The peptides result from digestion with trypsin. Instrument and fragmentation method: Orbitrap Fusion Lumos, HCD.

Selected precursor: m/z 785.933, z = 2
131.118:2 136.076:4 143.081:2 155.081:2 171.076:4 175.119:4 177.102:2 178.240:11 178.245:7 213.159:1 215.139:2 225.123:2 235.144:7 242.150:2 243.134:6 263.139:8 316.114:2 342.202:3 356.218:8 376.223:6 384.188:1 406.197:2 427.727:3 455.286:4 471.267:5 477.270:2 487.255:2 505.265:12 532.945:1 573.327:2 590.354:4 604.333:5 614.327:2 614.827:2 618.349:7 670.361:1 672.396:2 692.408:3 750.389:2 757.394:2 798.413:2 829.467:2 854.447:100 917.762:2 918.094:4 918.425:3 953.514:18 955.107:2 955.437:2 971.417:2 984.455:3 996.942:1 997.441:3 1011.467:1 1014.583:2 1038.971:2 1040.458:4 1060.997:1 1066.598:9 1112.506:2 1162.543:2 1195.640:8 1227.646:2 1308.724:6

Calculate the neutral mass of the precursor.
The calculation (m/z − 1.00728) × 2 returns 1569.851 Da.

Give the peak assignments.
- 175.119: y1
- 471.267: y5
- 670.361: y7
- 757.394: y8
- 854.447: y9
- 427.727: y9²⁺
- 953.514: y10
- 1066.598: y11
- 1195.640: y12
- 1308.724: y13
- 263.139: b2
- 376.223: b3
- 505.265: b4
- 618.349: b5
- 487.255: b4-H2O
- 235.144: a2
- 477.270: a4
- 590.354: a5
- 143.081: internal AA
- 155.081: internal PG
- 213.159: internal VL
- 215.139: internal LE-CO
- 225.123: internal LE-H2O
- 243.134: internal LE
- 342.202: internal VLE
- 356.218: internal LEL
- 384.188: internal PSAQ
- 455.286: internal VLEL
- 136.076: immonium Y

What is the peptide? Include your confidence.
YVLELVPSAQPGAAR [99%]

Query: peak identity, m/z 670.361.
At m/z 670.361 the ion is y7, which denotes the last 7 residues (AQPGAAR), charge 1+.

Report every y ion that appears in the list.
y1, y5, y7, y8, y9, y10, y11, y12 and y13.